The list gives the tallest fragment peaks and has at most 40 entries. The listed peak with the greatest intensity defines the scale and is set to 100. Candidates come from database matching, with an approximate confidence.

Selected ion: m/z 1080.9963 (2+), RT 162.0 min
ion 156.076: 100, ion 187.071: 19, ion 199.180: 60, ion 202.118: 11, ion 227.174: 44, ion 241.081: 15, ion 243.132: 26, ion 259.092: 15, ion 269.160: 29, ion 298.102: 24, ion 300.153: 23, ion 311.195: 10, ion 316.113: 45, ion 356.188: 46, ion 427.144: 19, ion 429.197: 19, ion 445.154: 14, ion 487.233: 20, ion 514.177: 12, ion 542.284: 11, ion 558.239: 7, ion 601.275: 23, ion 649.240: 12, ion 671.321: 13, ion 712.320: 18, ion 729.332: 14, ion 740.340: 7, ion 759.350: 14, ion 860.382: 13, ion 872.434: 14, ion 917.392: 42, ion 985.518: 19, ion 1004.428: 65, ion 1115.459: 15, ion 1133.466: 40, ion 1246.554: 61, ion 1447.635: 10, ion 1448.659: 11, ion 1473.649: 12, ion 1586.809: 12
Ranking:
1) LLEGEESR(+0.98)LESGMQNMSIH	99%
Modified residues: citrullination on R8 | Elemental formula: C88H145N25O34S2 | Precursor mass error: -2.2 ppm | Protein: Keratin, type II cytoskeletal 8 (KRT8, P05787) | Protein's organism: Homo sapiens
Ions assigned:
ion 156.076: 100 (y1), ion 187.071: 19 (internal-EG), ion 199.180: 60 (a2), ion 202.118: 11 (n/a), ion 227.174: 44 (b2), ion 241.081: 15 (internal-EE-H2O), ion 243.132: 26 (internal-LE), ion 259.092: 15 (internal-EE), ion 269.160: 29 (y2), ion 298.102: 24 (internal-EGE-H2O), ion 300.153: 23 (internal-LEG), ion 311.195: 10 (n/a), ion 316.113: 45 (internal-EGE), ion 356.188: 46 (y3), ion 427.144: 19 (n/a), ion 429.197: 19 (internal-LEGE), ion 445.154: 14 (internal-EGEE), ion 487.233: 20 (y4), ion 514.177: 12 (n/a), ion 542.284: 11 (b5), ion 558.239: 7 (y10-H2O 2+), ion 601.275: 23 (y5), ion 649.240: 12 (n/a), ion 671.321: 13 (b6), ion 712.320: 18 (n/a), ion 729.332: 14 (y6), ion 740.340: 7 (b7-H2O), ion 759.350: 14 (n/a), ion 860.382: 13 (y7), ion 872.434: 14 (n/a), ion 917.392: 42 (y8), ion 985.518: 19 (n/a), ion 1004.428: 65 (y9), ion 1115.459: 15 (y10-H2O), ion 1133.466: 40 (y10), ion 1246.554: 61 (y11), ion 1447.635: 10 (n/a), ion 1448.659: 11 (n/a), ion 1473.649: 12 (y13-NH3), ion 1586.809: 12 (n/a)

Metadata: The sample originates from Homo sapiens. The sample: material: colon mucosa biopsy; clinical group: rheumatoid arthritis, gastrointestinal healthy; method: label-free LC-MS/MS, Q Exactive Plus, positive DDA. Note that fragmentation was by HCD.